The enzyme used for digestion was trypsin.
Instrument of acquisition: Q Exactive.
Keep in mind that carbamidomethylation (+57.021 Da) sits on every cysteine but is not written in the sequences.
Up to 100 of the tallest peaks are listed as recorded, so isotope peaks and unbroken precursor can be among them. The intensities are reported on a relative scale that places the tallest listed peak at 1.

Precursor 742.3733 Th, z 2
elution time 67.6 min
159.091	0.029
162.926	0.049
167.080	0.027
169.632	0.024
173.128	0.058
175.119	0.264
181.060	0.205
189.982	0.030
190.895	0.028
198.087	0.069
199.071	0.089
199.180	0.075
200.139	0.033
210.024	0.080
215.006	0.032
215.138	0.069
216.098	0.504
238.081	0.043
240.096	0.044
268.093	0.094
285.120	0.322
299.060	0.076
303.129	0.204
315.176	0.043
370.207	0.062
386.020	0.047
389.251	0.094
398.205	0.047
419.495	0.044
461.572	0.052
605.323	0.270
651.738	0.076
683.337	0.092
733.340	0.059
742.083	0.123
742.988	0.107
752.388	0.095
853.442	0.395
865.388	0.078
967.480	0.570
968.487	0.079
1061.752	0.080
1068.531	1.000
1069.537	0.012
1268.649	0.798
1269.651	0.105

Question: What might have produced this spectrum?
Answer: SQSLTNTFSETLR
Posterior probability: 99%
Close rivals: -

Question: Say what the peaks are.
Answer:
1068.531  y9
1268.649  y11
967.480  y8
216.098  b2
853.442  y7
285.120  b3-H2O
605.323  y5
175.119  y1
303.129  b3
1269.651  y11 isotope
752.388  y6
389.251  y3
199.071  b2-NH3
968.487  y8 isotope
215.138  internal LT
198.087  b2-H2O
398.205  b4-H2O
1069.537  y9 isotope

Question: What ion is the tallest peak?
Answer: The annotation at m/z 1068.531 is y9, which stands for the last 9 residues (TNTFSETLR), charge 1+.

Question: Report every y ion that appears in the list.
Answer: y1, y3, y5, y6, y7, y8, y9 and y11.

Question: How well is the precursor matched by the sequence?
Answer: The theoretical m/z is 742.3730, which gives an error of +0.4 ppm.